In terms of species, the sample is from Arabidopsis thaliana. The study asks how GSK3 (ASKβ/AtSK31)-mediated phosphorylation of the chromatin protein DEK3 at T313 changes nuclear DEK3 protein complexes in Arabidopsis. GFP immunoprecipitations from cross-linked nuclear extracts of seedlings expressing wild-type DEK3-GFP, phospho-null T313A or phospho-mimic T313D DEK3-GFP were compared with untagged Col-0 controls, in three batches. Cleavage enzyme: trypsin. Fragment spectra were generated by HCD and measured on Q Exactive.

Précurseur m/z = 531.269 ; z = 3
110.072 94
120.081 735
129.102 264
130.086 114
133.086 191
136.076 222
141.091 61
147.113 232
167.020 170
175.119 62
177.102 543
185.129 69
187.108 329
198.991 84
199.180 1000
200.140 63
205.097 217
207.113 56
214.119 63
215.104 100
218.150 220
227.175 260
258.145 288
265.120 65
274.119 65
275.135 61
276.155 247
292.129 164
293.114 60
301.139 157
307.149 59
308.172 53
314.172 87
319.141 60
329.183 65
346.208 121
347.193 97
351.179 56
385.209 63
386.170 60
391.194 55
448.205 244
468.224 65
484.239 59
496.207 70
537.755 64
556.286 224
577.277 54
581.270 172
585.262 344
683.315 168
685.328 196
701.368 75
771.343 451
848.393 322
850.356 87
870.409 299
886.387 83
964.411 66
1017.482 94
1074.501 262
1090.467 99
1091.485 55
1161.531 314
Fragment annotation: y_1+ +K (147.113); y_2+ +E (276.155); y_4+ +GD (448.205); y_5+ +H (585.262); y_6+ +W (771.343); y_7+ +V (870.409); y_8+ +F (1017.482); y_9+ +G (1074.501); y_9++ (537.755); y_10+ +S (1161.531); y_10++ (581.270); y_12++ +GF (683.315); b_2+ +IL (227.175); y_1-H2O+ (129.102); y_1-NH3+ (130.086); y_2-H2O+ (258.145); a_2+ (199.180); internal GF-CO (177.102); internal GF (205.097); internal GFS-H2O (274.119); internal GFS (292.129); Imm-H (110.072); Imm-F (120.081)
Best candidate: ILGFSGFVWHGDEK
Assignment confidence: near certain, 99%
Molecular formula: C76H106N18O20
Share of listed intensity explained: 61%
Bond coverage: 10 of 13
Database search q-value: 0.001
Specificity: one end was not made by the enzyme